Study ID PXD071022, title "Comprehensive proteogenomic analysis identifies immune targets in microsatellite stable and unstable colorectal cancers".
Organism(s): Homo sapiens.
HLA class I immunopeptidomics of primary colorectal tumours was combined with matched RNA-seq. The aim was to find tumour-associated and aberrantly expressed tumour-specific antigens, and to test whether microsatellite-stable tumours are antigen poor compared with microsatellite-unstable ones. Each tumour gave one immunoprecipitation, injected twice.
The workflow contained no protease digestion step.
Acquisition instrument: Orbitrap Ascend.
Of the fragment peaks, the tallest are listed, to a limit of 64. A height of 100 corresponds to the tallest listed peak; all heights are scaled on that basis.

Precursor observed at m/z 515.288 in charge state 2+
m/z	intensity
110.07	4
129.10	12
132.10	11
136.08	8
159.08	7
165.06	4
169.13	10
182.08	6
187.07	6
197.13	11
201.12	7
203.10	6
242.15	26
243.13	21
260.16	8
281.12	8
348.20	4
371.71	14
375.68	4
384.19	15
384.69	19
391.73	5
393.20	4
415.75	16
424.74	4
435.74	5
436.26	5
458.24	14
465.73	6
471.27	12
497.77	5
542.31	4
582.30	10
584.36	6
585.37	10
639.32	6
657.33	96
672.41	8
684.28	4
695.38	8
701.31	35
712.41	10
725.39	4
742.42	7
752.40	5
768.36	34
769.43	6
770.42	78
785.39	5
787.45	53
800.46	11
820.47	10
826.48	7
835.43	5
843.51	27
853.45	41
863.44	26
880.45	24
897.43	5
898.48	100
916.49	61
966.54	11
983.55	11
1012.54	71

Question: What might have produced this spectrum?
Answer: GEKRADIQL
Estimated confidence: secure, 99%
Close rivals: -

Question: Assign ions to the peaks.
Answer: 132.10 y1, 159.08 a2, 187.07 b2, 242.15 y2-H2O, 243.13 y2-NH3, 260.16 y2, 471.27 b4, 542.31 b5, 639.32 b6-H2O, 657.33 b6, 742.42 a7, 752.40 b7-H2O, 770.42 b7, 826.48 y7-NH3, 843.51 y7, 898.48 b8